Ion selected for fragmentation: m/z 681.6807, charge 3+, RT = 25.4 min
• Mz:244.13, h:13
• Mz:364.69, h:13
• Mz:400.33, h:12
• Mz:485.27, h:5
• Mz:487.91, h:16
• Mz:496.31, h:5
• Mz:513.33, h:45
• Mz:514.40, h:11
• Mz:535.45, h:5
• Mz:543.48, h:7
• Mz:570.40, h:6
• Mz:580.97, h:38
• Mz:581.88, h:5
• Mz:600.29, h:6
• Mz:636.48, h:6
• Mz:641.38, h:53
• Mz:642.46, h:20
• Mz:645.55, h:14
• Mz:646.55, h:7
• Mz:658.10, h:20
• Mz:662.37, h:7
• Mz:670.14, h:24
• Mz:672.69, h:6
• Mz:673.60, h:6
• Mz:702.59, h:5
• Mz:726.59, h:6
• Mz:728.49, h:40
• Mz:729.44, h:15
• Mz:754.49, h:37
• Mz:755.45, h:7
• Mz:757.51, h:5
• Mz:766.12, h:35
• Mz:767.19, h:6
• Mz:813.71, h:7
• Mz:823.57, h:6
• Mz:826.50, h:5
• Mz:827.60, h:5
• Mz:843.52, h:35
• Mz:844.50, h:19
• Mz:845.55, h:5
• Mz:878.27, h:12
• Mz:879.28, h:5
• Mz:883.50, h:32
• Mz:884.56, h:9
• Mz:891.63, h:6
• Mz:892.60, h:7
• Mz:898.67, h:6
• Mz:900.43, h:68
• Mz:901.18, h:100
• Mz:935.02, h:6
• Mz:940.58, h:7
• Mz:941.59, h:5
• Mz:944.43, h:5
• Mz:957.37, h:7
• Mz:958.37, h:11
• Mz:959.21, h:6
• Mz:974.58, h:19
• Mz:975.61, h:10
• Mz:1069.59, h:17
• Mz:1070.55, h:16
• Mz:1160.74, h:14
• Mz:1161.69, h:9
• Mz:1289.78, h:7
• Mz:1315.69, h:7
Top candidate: RAVADGALEGEMDSQLRPK - confident
Mods: none | Elemental formula: C84H143N27O30S | Organism: Trypanosoma brucei | Order not fixed by the main ion series: R1-A4, D5-G6, A7-L8, S14-L16, P18-K19
Peak labels:
• Mz:244.13, h:13, annotation:y2
• Mz:364.69, h:13, annotation:y6 2+
• Mz:400.33, h:12, annotation:y3
• Mz:485.27, h:5, annotation:n/a
• Mz:487.91, h:16, annotation:y8 2+
• Mz:496.31, h:5, annotation:n/a
• Mz:513.33, h:45, annotation:b5 or y4
• Mz:514.40, h:11, annotation:n/a
• Mz:535.45, h:5, annotation:b11 2+
• Mz:543.48, h:7, annotation:n/a
• Mz:570.40, h:6, annotation:b6
• Mz:580.97, h:38, annotation:y10 2+
• Mz:581.88, h:5, annotation:n/a
• Mz:600.29, h:6, annotation:n/a
• Mz:636.48, h:6, annotation:y11-H2O 2+
• Mz:641.38, h:53, annotation:b7 or y5
• Mz:642.46, h:20, annotation:n/a
• Mz:645.55, h:14, annotation:y11 2+
• Mz:646.55, h:7, annotation:n/a
• Mz:658.10, h:20, annotation:b13 2+
• Mz:662.37, h:7, annotation:n/a
• Mz:670.14, h:24, annotation:n/a
• Mz:672.69, h:6, annotation:n/a
• Mz:673.60, h:6, annotation:n/a
• Mz:702.59, h:5, annotation:n/a
• Mz:726.59, h:6, annotation:n/a
• Mz:728.49, h:40, annotation:y6
• Mz:729.44, h:15, annotation:y6 13C
• Mz:754.49, h:37, annotation:b8
• Mz:755.45, h:7, annotation:b8 13C
• Mz:757.51, h:5, annotation:n/a
• Mz:766.12, h:35, annotation:y14 2+ or b15 2+
• Mz:767.19, h:6, annotation:n/a
• Mz:813.71, h:7, annotation:n/a
• Mz:823.57, h:6, annotation:y15 2+
• Mz:826.50, h:5, annotation:y7-NH3
• Mz:827.60, h:5, annotation:n/a
• Mz:843.52, h:35, annotation:y7
• Mz:844.50, h:19, annotation:y7 13C
• Mz:845.55, h:5, annotation:n/a
• Mz:878.27, h:12, annotation:n/a
• Mz:879.28, h:5, annotation:n/a
• Mz:883.50, h:32, annotation:b9
• Mz:884.56, h:9, annotation:b9 13C
• Mz:891.63, h:6, annotation:b17-H2O 2+
• Mz:892.60, h:7, annotation:n/a
• Mz:898.67, h:6, annotation:n/a
• Mz:900.43, h:68, annotation:b17 2+
• Mz:901.18, h:100, annotation:n/a
• Mz:935.02, h:6, annotation:y18-H2O 2+
• Mz:940.58, h:7, annotation:b10
• Mz:941.59, h:5, annotation:b10 13C
• Mz:944.43, h:5, annotation:n/a
• Mz:957.37, h:7, annotation:n/a
• Mz:958.37, h:11, annotation:n/a
• Mz:959.21, h:6, annotation:n/a
• Mz:974.58, h:19, annotation:y8
• Mz:975.61, h:10, annotation:y8 13C
• Mz:1069.59, h:17, annotation:b11
• Mz:1070.55, h:16, annotation:n/a
• Mz:1160.74, h:14, annotation:y10
• Mz:1161.69, h:9, annotation:y10 13C
• Mz:1289.78, h:7, annotation:y11
• Mz:1315.69, h:7, annotation:b13

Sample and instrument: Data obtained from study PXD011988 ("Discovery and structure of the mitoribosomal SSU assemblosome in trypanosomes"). The sample was sourced from Trypanosoma brucei brucei TREU927. Protease used: trypsin. The data come from LTQ Orbitrap Elite. MS2 resolution: low (0.5 m/z tolerance).